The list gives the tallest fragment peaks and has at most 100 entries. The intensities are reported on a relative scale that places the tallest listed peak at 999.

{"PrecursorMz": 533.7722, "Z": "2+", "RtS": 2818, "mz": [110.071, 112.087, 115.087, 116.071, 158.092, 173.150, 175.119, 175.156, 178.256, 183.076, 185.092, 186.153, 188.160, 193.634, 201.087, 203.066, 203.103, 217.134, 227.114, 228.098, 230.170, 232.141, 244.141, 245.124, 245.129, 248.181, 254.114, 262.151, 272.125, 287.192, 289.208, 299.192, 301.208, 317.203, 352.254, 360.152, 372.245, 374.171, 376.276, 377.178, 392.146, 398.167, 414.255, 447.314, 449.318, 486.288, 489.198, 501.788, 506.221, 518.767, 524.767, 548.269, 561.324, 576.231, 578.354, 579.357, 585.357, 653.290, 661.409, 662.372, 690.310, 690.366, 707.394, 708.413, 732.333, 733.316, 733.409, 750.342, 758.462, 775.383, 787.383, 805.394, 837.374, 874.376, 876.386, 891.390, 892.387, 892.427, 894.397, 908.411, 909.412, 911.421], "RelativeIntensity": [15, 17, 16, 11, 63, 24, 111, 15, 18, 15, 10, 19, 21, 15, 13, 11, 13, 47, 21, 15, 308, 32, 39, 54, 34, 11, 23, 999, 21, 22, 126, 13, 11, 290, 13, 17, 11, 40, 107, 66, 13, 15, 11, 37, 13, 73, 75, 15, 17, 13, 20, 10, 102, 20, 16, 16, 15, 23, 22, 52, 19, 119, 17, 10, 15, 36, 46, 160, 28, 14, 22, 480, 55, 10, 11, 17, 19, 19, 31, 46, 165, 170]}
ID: [TMT6plex]-SPFEDSR (confidence 99%)
Mods: a TMT 6/10/11-plex tag on the N-terminus | Monoisotopic mass: 1065.5294 Da | Mass error: +0.4 ppm | Backbone bonds with an ion: 6 of 6 | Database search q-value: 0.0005 | Observed mass: 1065.530 Da | Stretches of unproven order: none
Peak labels: 112.087 is immonium R-NH3 | 158.092 is y1-NH3+ | 175.119 is y1+ | 203.066 is internal-DS | 217.134 is internal-PF-CO | 230.170 is intact tag | 244.141 is y2-H2O+ | 245.124 is y2-NH3+ | 245.129 is internal-PF | 262.151 is y2+ | 289.208 is a1+ | 317.203 is b1+ | 360.152 is y3-NH3+ | 374.171 is internal-PFE | 377.178 is y3+ | 392.146 is internal-FED | 414.255 is b2+ | 489.198 is y4-NH3+ | 506.221 is y4+ | 524.767 is p-H2O++ | 561.324 is b3+ | 576.231 is internal-PFEDS | 653.290 is y5+ | 662.372 is a4+ | 690.366 is b4+ | 732.333 is y6-H2O+ | 733.316 is y6-NH3+ | 750.342 is y6+ | 787.383 is b5-H2O+ | 805.394 is b5+ | 892.427 is b6+

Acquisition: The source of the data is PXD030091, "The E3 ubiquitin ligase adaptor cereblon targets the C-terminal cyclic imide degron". The study's record names Homo sapiens and Bos taurus. The sample: strain: HEK293T; material: cells. The peptides result from digestion with trypsin. Instrument: Orbitrap Fusion Lumos (fragmentation by HCD).